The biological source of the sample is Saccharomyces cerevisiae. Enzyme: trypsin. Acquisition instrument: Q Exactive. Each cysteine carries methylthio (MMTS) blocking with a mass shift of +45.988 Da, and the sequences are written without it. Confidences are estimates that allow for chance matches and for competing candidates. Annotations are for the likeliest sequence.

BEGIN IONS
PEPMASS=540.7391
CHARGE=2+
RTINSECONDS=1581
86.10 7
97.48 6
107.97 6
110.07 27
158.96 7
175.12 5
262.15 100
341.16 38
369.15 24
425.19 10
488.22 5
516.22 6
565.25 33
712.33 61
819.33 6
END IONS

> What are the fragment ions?
175.12 is y1 +R, 262.15 is y2 +S, 565.25 is y5 +STD, 712.33 is y6 +F, 425.19 is y7(2+) +H, 369.15 is b4, 516.22 is b5 +F, 819.33 is b8 +STD, 488.22 is y9-H2O(2+), 341.16 is a4, 110.07 is immonium H

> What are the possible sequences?
* SSGHFSTDSR (prob. 99%)